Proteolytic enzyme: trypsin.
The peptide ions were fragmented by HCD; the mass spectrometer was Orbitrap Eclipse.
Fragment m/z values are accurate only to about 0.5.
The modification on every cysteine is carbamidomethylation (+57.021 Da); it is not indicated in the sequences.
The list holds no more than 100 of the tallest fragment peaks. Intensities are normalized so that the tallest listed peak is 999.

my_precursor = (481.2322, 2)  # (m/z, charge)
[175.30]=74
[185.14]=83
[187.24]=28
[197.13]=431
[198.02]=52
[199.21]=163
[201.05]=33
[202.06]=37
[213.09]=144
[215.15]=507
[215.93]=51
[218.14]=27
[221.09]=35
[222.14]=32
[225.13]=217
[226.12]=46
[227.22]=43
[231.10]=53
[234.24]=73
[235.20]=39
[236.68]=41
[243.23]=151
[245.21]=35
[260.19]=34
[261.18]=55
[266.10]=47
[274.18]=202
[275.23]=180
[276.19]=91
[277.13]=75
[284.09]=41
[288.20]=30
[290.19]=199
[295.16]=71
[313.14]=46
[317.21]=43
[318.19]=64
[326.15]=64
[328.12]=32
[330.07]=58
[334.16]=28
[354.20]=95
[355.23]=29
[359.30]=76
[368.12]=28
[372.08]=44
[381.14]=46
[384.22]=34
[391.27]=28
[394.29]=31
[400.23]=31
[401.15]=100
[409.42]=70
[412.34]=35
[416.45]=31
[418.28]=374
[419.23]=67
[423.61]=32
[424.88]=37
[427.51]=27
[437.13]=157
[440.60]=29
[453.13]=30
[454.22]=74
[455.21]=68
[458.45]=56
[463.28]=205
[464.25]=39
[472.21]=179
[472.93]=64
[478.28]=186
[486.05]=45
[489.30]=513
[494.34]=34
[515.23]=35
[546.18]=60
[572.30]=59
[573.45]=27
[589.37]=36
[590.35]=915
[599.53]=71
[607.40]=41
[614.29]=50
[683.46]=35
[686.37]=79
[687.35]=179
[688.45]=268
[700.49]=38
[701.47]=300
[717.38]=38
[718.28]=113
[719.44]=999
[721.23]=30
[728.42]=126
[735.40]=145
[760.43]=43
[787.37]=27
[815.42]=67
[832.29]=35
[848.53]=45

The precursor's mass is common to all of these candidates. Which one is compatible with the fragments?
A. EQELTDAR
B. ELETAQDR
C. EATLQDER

Choice B (ELETAQDR).

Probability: 0.99
Explained peaks: 215.15: a2 | 225.13: b2-H2O | 243.23: b2 | 290.19: y2 | 354.20: b3-H2O | 355.23: b3-H2O isotope | 400.23: y3-H2O | 401.15: y3-NH3 | 418.28: y3 | 419.23: y3 isotope | 489.30: y4 | 572.30: y5-H2O | 573.45: y5-H2O isotope | 590.35: y5 | 719.44: y6 | 787.37: b7 | 815.42: y7-NH3